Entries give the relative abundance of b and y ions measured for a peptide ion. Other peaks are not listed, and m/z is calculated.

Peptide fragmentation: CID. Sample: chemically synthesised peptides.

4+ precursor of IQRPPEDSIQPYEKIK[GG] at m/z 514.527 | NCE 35
242.150   3 b2
261.156   6 y1
374.240   2 y2
398.251   3 b3
418.717   3 b7^2+
445.570   2 y10^3+
446.250   100 y6^2+
462.233   16 b8^2+
488.584   1 y11^3+
495.304   13 b4
502.335   12 y3
518.775   26 b9^2+
561.290   1 b14^3+
566.822   2 y8^2+
582.804   98 b10^2+
598.984   3 b15^3+
605.320   6 y14^3+
610.338   2 y9^2+
631.377   49 y4
648.006   33 y15^3+
712.862   3 b12^2+
721.399   1 b6
777.383   3 b13^2+
794.441   6 y5
841.431   3 b14^2+
891.493   33 y6
923.458   5 b8
1036.542   1 b9

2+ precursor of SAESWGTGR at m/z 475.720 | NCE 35
159.076   22 b2
175.119   28 y1
232.140   15 y2
288.119   21 b3
288.648   4 y5^2+
333.188   18 y3
375.151   21 b4
390.210   100 y4
396.685   26 y7^2+
432.204   9 y8^2+
561.230   26 b5
576.289   44 y5
618.252   6 b6
663.321   61 y6
719.299   4 b7
776.321   21 b8
792.363   44 y7

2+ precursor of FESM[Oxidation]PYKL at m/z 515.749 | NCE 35
260.197   17 y2
277.118   37 b2
364.150   7 b3
377.694   4 y6^2+
423.260   3 y3
442.215   2 y7^2+
450.202   15 b7^2+
520.313   18 y4
667.348   6 y5
754.380   100 y6
771.302   27 b6
883.423   6 y7
899.397   13 b7

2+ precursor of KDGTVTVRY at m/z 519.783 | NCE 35
182.081   5 y1
201.603   1 b4^2+
244.129   11 b2
301.151   2 b3
338.182   9 y2
398.222   2 y7^2+
402.198   2 b4
429.246   22 b8^2+
437.251   8 y3
501.267   9 b5
538.298   36 y4
602.314   2 b6
637.367   31 y5
701.383   4 b7
738.414   9 y6
795.436   67 y7
857.484   5 b8
910.463   100 y8

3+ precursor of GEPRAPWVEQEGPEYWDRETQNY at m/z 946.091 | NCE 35
296.124   4 y2
424.183   3 y3
440.225   2 b4
447.235   1 b8^2+
511.262   4 b5
525.230   3 y4
575.786   2 b10^2+
608.315   3 b6
637.775   2 y9^2+
640.307   8 b11^2+
654.273   2 y5
668.818   9 b12^2+
717.344   1 b13^2+
750.823   14 y11^2+
779.334   14 y12^2+
781.865   12 b14^2+
794.394   6 b7
810.374   10 y6
843.855   5 y13^2+
863.397   27 b15^2+
893.463   12 b8
907.884   5 y14^2+
925.401   13 y7
956.437   7 b16^2+
972.406   8 y15^2+
1013.950   16 b17^2+
1021.940   2 y16^2+
1022.505   12 b9
1092.001   16 b18^2+
1111.480   16 y8
1114.980   3 y17^2+
1150.564   7 b10
1156.522   36 b19^2+
1163.506   9 y18^2+
1199.025   11 y19^2+
1207.046   44 b20^2+
1271.075   100 b21^2+
1274.544   8 y9
1277.075   1 y20^2+
1279.607   12 b11
1325.601   11 y21^2+
1328.097   17 b22^2+
1336.628   11 b12
1500.639   5 y11
1557.661   6 y12
1686.703   1 y13

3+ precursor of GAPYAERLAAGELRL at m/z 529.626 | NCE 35
329.698   11 y6^2+
365.216   5 y7^2+
401.287   21 y3
429.727   26 b8^2+
460.219   11 b5
465.246   84 b9^2+
499.809   5 y9^2+
500.764   100 b10^2+
564.330   21 y10^2+
587.351   68 y5
589.262   5 b6
593.796   16 b12^2+
599.849   53 y11^2+
658.388   68 y6
681.380   32 y12^2+
728.389   32 b14^2+
729.425   42 y7
858.447   5 b8
929.484   11 b9

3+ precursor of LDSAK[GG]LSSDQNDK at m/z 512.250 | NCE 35
229.118   25 b2
252.624   1 y4^2+
262.140   2 y2
310.138   2 y5^2+
315.166   2 b5^2+
316.150   4 b3
353.654   11 y6^2+
371.708   12 b6^2+
376.183   4 y3
387.187   6 b4
397.170   27 y7^2+
415.224   25 b7^2+
453.712   11 y8^2+
458.740   9 b8^2+
504.241   15 y4
516.254   1 b9^2+
574.781   21 y9^2+
580.283   3 b10^2+
610.299   14 y10^2+
619.268   21 y5
629.325   11 b5
637.305   3 b11^2+
653.815   100 y11^2+
694.818   5 b12^2+
706.300   44 y6
711.329   30 y12^2+
742.409   12 b6
793.332   24 y7
829.441   3 b7
906.416   4 y8

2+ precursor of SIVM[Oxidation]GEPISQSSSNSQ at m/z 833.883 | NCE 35
348.151   1 y3
435.183   7 y4
504.249   3 b5
522.215   10 y5
609.247   34 y6
633.291   1 b6
737.306   84 y7
824.338   2 y8
930.460   100 b9
1058.519   45 b10
1145.551   15 b11
1232.583   9 b12
1319.615   4 b13
1433.658   8 b14
1520.690   7 b15

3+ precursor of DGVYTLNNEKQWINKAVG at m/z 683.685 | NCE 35
244.645   2 y5^2+
272.124   7 b3
435.187   2 b4
488.283   5 y5
522.303   3 y9^2+
536.235   2 b5
567.775   1 b10^2+
586.825   2 y10^2+
601.367   8 y6
631.804   6 b11^2+
649.319   13 b6
700.868   4 y12^2+
724.844   8 b12^2+
757.410   8 y13^2+
763.362   1 b7
781.386   7 b13^2+
787.446   3 y7
807.934   22 y14^2+
838.407   4 b14^2+
889.465   84 y15^2+
902.455   9 b15^2+
915.505   1 y8
937.973   100 b16^2+
938.999   23 y16^2+
987.508   6 b17^2+

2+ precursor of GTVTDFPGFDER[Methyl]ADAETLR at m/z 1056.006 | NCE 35
389.251   3 y3
537.781   10 y9^2+
589.330   25 y5
621.288   1 b6
697.339   5 y12^2+
704.357   2 y6
745.865   6 y13^2+
775.394   3 y7
797.363   2 b15^2+
819.400   100 y14^2+
876.913   1 y15^2+
927.437   1 y16^2+
945.511   3 y8
1037.457   8 b10
1074.554   12 y9
1336.649   1 y11
1522.681   23 b14
1722.761   4 b16
1936.892   1 b18

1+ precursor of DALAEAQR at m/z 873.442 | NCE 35
300.155   2 b3
371.193   1 b4
374.215   14 y3
500.235   3 b5
503.257   1 y4
571.272   2 b6
574.294   2 y5
687.378   3 y6
758.416   100 y7

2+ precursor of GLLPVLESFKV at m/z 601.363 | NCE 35
246.181   7 y2
284.197   27 b3
393.250   2 y3
459.768   58 y8^2+
480.318   12 b5
516.310   37 y9^2+
542.824   22 b10^2+
593.402   18 b6
609.324   5 y5
722.445   19 b7
809.477   3 b8
821.477   2 y7
918.529   100 y8
956.545   18 b9
1031.614   5 y9
1084.640   8 b10

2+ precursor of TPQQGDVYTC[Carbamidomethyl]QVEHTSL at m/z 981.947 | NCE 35
327.166   2 b3
455.225   11 b4
457.241   17 y4
512.246   8 b5
586.283   20 y5
619.280   1 y10^2+
627.273   35 b6
685.352   17 y6
726.342   24 b7
754.838   12 y13^2+
813.410   23 y7
818.867   3 y14^2+
822.360   60 b14^2+
872.883   57 b15^2+
882.896   52 y15^2+
889.405   28 b8
916.399   63 b16^2+
931.423   45 y16^2+
973.441   45 y8
990.453   3 b9
1074.488   76 y9
1150.483   5 b10
1237.552   100 y10
1278.542   14 b11
1336.620   48 y11
1377.610   20 b12
1451.647   11 y12
1506.653   23 b13
1508.669   48 y13
1636.727   10 y14
1643.712   2 b14
1764.786   3 y15